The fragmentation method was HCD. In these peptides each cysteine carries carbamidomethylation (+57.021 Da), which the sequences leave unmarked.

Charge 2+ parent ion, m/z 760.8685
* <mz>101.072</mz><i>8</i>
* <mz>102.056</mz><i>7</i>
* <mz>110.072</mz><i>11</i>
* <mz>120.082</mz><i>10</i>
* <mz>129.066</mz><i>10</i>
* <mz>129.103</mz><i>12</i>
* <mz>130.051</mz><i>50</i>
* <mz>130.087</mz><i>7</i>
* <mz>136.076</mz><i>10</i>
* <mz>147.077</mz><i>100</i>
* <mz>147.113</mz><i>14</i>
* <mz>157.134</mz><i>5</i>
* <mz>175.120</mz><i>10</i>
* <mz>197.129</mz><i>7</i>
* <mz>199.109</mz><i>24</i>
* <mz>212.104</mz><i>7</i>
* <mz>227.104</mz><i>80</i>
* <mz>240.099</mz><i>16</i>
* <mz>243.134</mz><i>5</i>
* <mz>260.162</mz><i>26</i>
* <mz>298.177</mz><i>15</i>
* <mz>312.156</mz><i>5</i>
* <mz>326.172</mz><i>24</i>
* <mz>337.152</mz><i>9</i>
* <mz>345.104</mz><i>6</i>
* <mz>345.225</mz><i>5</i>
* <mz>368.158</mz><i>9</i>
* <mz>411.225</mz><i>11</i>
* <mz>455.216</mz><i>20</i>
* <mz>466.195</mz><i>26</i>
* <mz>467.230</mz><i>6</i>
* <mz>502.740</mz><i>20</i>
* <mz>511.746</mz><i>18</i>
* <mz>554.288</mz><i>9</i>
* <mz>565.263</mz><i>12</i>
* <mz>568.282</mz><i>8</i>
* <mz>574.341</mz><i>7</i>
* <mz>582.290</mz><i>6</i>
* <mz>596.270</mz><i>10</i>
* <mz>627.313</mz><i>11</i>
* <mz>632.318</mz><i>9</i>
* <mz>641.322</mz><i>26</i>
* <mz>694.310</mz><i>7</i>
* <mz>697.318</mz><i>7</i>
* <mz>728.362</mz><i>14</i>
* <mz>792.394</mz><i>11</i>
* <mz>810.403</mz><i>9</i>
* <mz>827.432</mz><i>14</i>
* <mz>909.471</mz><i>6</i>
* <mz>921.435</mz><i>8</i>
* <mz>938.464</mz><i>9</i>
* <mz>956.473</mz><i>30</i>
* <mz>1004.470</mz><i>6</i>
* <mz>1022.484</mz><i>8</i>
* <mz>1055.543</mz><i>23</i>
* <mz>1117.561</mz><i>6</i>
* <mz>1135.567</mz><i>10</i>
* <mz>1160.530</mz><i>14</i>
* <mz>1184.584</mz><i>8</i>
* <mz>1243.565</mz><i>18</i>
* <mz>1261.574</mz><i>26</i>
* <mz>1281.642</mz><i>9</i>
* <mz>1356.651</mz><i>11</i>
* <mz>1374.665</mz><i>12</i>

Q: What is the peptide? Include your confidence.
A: [Gln->pyro-Glu]-QQPEVEVTHETLQ
Confidence: confident

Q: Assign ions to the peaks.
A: [(147.08, "y1 +Q"), (260.16, "y2 +L"), (627.31, "y5 +HET"), (728.36, "y6 +T"), (827.43, "y7 +V"), (956.47, "y8 +E"), (1055.54, "y9 +V"), (1184.58, "y10 +E"), (1281.64, "y11 +P"), (641.32, "y11^2"), (240.10, "b2 +[Gln->pyro-Glu]-QQ"), (337.15, "b3 +P"), (466.20, "b4 +E"), (565.26, "b5 +V"), (694.31, "b6 +E"), (1160.53, "b10"), (1261.57, "b11 +T"), (1374.67, "b12 +L"), (129.07, "y1-H2O"), (130.05, "y1-NH3"), (243.13, "y2-NH3"), (810.40, "y7-NH3"), (938.46, "y8-H2O"), (632.32, "y11-H2O^2"), (1243.57, "b11-H2O"), (1356.65, "b12-H2O"), (212.10, "a2"), (199.11, "internal-PE-CO"), (227.10, "internal-PE"), (326.17, "internal-PEV"), (368.16, "internal-THE"), (455.22, "internal-PEVE"), (467.23, "internal-EVTH"), (554.29, "internal-PEVEV"), (101.07, "imm. Q"), (102.06, "imm. E"), (110.07, "imm. H")]

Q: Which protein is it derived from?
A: Periplakin (PPL, O60437), residues 869 to 881.

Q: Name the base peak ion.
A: It is y1 at m/z 147.077: the last residue (Q), charge 1+.

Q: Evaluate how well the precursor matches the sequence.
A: m/z (calc) = 760.8650; error = +4.6 ppm.